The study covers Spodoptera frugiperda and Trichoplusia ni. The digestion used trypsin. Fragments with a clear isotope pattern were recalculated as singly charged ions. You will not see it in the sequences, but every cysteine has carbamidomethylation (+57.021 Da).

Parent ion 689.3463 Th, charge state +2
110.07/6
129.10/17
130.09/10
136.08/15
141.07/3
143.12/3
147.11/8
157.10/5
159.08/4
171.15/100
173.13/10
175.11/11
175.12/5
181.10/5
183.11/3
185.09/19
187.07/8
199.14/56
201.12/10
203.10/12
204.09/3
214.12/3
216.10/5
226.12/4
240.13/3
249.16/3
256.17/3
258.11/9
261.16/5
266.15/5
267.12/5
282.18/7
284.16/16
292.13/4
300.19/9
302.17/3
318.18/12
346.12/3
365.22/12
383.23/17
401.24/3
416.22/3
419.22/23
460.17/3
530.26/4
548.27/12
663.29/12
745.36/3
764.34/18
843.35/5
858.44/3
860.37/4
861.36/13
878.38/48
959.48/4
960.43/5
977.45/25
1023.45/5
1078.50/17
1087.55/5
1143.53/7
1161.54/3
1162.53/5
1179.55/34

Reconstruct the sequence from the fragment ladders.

Precursor: m/z 689.3463; charge: 2+; neutral mass: 1376.678 Da.

y ladder from the C-terminus, baseline water + proton = 19.018:
y1 147.11: +128.09 = K
y2 261.16: +114.05 = N
y3 318.18: +57.02 = G
y4 419.22: +101.04 = T
y5 548.27: +129.05 = E
y6 663.29: +115.02 = D
y7 764.34: +101.05 = T
y8 878.38: +114.04 = N
y9 977.45: +99.07 = V
y10 1078.50: +101.05 = T
y11 1179.55: +101.05 = T
MH+ - last y ion: 198.14 = a mass that would fit V + V

For the b series, read from the N-terminus and start from a proton (1.007):
b2 199.14: +198.13 = a mass that would fit V + V
b3 300.19: +101.05 = T

Together the steps give [198.13]TTVNTDETGNK, with each open stretch written as its mass.

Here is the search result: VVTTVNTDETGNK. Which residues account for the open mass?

198.13 = VV (calculated 198.137)
Calculated mass 1376.678 Da; observed 1376.678 Da.

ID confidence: confident, 99%
Fragment matches: y(1)-H2O (129.10); y(1)-NH3 (130.09); TG-H2O internal (141.07); y(1) (147.11); TG internal (159.08); a(2) (171.15); VT-CO internal (173.13); TT-CO internal (175.11); VT-H2O internal (183.11); TT-H2O internal (185.09); b(2) (199.14); VT internal (201.12); TT internal (203.10); VN internal (214.12); NT internal (216.10); y(2) (261.16); b(3)-H2O (282.18); VTT-H2O internal (284.16); b(3) (300.19); VTT internal (302.17); y(3) (318.18); TDE internal (346.12); b(4)-H2O (383.23); TTVN internal (416.22); y(4) (419.22); NTDE internal (460.17); y(5)-H2O (530.26); y(5) (548.27); y(6) (663.29); y(7) (764.34); y(8)-H2O (860.37); y(8)-NH3 (861.36); y(8) (878.38); y(9)-NH3 (960.43); y(9) (977.45); y(10) (1078.50); y(11)-H2O (1161.54); y(11)-NH3 (1162.53); y(11) (1179.55)